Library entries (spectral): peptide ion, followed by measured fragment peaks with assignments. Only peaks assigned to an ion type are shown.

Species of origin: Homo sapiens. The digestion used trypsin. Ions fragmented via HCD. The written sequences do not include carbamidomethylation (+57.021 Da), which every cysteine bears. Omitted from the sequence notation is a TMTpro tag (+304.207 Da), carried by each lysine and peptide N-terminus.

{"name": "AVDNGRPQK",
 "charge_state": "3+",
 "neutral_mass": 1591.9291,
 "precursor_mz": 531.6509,
 "msms": {"112.0868": [12, "imm. R-NH3"], "305.2141": [26, "cleaved tag"], "330.2061": [8, "y3-NH3 2+"], "338.7196": [24, "y3 2+"], "348.2565": [7, "a1"], "376.2521": [39, "b1"], "451.3208": [38, "y1"], "459.2607": [23, "b6 2+"], "475.3203": [24, "b2"], "502.3018": [100, "y6 2+"], "559.8152": [7, "y7 2+"], "562.3530": [9, "a3"], "571.8185": [6, "b8 2+"], "579.3802": [16, "y2"], "590.3471": [85, "b3"], "676.4318": [89, "y3"], "704.3913": [12, "b4"], "761.4111": [13, "b5"], "900.4881": [13, "b6-NH3"], "1118.6265": [9, "y7"], "1217.6860": [6, "y8"]}}
Assignment confidence: firm

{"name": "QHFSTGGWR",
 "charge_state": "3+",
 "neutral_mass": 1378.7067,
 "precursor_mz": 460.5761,
 "msms": {"110.0713": [100, "imm. H"], "112.0872": [2, "imm. R-NH3"], "120.0808": [54, "imm. F"], "158.0925": [5, "y1-NH3"], "159.0915": [12, "imm. W"], "175.1189": [12, "y1"], "216.1127": [2, "int(GW-CO)"], "244.1082": [4, "int(GW)"], "257.1393": [2, "int(HF-CO)"], "276.6643": [1, "b2-H2O 2+"], "277.1581": [2, "b2-NH3 2+"], "285.1351": [3, "int(HF)"], "285.6703": [14, "b2 2+"], "301.1298": [1, "int(GGW)"], "303.1294": [1, "int(STGG)"], "305.2150": [4, "cleaved tag"], "344.1716": [5, "y2-NH3"], "359.2052": [1, "b3 2+"], "393.7152": [1, "b4-H2O 2+"], "401.1934": [3, "y3-NH3"], "402.7192": [1, "b4 2+"], "405.2798": [11, "a1"], "418.2194": [1, "y3"], "433.2747": [64, "b1"], "458.2136": [4, "y4-NH3"], "472.7504": [1, "b6-H2O 2+"], "474.2269": [2, "y8 2+"], "475.2412": [11, "y4"], "542.3387": [8, "a2"], "553.3044": [1, "b2-NH3"], "558.2761": [1, "y5-H2O"], "559.2625": [2, "y5-NH3"], "570.3337": [17, "b2"], "576.2877": [14, "y5"], "645.3079": [3, "y6-H2O"], "646.2954": [3, "y6-NH3"], "663.3199": [45, "y6"], "792.3806": [2, "y7-H2O"], "810.3873": [25, "y7"], "947.4486": [4, "y8"]}}
Assignment confidence: firm

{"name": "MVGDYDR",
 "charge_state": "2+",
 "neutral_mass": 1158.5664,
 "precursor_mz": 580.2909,
 "msms": {"112.0868": [9, "imm. R-NH3"], "136.0754": [28, "imm. Y"], "157.1078": [3, "y1-H2O"], "158.0923": [11, "y1-NH3"], "175.1188": [100, "y1"], "273.1188": [9, "y2-NH3"], "290.1462": [4, "y2"], "305.2155": [36, "cleaved tag"], "408.2610": [3, "a1"], "436.1819": [3, "y3-NH3"], "436.2555": [17, "b1"], "451.1452": [2, "int(GDYD)"], "453.2085": [48, "y3"], "535.3215": [5, "b2"], "551.2079": [3, "y4-NH3"], "707.3014": [4, "y6-NH3"], "707.3722": [24, "b4"], "724.3260": [4, "y6"], "870.4346": [3, "b5"]}}
Assignment confidence: firm

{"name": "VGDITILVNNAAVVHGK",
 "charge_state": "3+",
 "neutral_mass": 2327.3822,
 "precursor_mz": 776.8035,
 "msms": {"110.0712": [56, "imm. H"], "186.0869": [5, "int(NA)"], "214.1182": [4, "int(VN)"], "229.0910": [9, "int(NN)"], "237.1340": [7, "int(VH)"], "300.1301": [10, "int(NNA)"], "305.2147": [27, "cleaved tag"], "323.2040": [45, "y3 2+"], "371.1674": [6, "int(NNAA)"], "372.7383": [6, "y4 2+"], "404.2832": [15, "b1"], "422.2741": [10, "y5 2+"], "451.3205": [49, "y1"], "508.3413": [100, "y2"], "576.3308": [37, "b3"], "645.4000": [80, "y3"], "689.4143": [23, "b4"], "744.4682": [43, "y4"], "772.4506": [37, "b5-H2O"], "790.4617": [71, "b5"], "843.5367": [19, "y5"], "875.5530": [6, "a6"], "885.5364": [20, "b6-H2O"], "903.5464": [64, "b6"], "914.5737": [17, "y6"], "985.6113": [7, "y7"], "1016.6297": [53, "b7"], "1115.6991": [20, "b8"], "1213.6931": [9, "y9"], "1425.8508": [5, "y11"]}}
Assignment confidence: firm